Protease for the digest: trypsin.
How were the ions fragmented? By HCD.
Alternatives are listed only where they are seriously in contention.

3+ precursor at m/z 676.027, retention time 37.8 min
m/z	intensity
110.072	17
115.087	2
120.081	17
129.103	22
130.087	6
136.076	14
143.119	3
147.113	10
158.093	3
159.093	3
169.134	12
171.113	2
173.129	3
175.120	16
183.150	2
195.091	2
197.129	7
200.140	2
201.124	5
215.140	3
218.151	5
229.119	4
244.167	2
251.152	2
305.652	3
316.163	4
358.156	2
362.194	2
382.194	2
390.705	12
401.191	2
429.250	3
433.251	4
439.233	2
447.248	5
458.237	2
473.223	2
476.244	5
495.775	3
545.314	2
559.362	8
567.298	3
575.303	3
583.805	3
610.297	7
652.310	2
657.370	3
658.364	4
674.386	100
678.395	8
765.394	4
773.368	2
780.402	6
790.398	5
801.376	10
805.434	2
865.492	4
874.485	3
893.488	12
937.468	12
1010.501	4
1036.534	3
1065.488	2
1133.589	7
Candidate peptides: {"KGGTEHLGLPVFNTVEEAK": "almost certain, 99%"}
Mods: none; Chemical formula: C90H144N24O29; Calculated mass: 2025.0531 Da; Explained intensity: 41%; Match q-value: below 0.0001; Residues whose order the peaks leave open: K1-H6, N13-T14, V15-E17
Explained peaks: 110.072 (Imm-H); 120.081 (Imm-F); 129.103 (y1-H2O); 130.087 (y1-NH3); 147.113 (y1); 200.140 (y2-H2O); 201.124 (y2-NH3); 218.151 (y2); 305.652 (b6++); 362.194 (b7++); 382.194 (b8-NH3++); 390.705 (b8++); 447.248 (b9++); 495.775 (b10++); 545.314 (b11++); 567.298 (y10++); 575.303 (y5); 610.297 (b6); 773.368 (y7-NH3); 780.402 (b8); 790.398 (y7); 865.492 (a9); 893.488 (b9); 937.468 (y8); 1036.534 (y9); 1133.589 (y10)